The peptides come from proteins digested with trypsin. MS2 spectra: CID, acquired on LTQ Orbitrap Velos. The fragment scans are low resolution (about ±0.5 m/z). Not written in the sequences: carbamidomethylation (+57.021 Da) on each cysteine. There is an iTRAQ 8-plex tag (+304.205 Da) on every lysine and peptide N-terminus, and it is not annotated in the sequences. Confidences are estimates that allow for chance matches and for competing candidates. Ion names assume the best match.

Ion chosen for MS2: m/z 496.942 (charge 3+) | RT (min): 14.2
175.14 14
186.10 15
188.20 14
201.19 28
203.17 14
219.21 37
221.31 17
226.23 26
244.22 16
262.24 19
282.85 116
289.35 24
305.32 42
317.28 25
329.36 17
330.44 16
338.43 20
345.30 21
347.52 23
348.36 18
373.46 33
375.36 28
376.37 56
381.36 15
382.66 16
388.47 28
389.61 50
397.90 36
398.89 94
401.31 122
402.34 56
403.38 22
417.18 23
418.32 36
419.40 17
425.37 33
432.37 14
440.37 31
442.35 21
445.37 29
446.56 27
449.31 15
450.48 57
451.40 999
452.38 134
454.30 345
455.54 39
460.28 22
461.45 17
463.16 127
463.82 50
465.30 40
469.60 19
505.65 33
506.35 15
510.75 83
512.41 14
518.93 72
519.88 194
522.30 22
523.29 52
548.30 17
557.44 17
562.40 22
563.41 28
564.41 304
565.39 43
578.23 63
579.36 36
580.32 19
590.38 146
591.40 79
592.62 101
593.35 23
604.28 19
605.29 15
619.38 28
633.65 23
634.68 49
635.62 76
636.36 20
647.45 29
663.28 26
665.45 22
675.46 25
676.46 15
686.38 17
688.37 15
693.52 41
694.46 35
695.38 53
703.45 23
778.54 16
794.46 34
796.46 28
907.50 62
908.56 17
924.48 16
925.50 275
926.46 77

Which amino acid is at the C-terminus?
K, lysine.

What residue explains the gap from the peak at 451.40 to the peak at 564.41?
Gap of 113.01 observed, consistent with residue mass 113.08 for leucine or isoleucine (L/I).

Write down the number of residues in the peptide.
It has 8 residues.

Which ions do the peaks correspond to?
{"282.85": "y2++", "376.37": "b1+", "397.90": "y4++", "398.89": "b5++", "451.40": "y1+", "452.38": "y1+ M+1", "454.30": "b6-H2O++", "463.16": "b6++", "510.75": "b7-H2O++", "519.88": "b7++", "523.29": "b2+", "564.41": "y2+", "565.39": "y2+ M+1", "675.46": "y3-H2O+", "693.52": "y3+", "695.38": "b4+", "794.46": "y4+", "796.46": "b5+", "907.50": "b6-H2O+", "908.56": "b6-H2O+ M+1", "925.50": "b6+", "926.46": "b6+ M+1"}

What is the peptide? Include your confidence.
AM(+15.99)GDTEIK - 99%

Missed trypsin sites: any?
Missed sites: 0.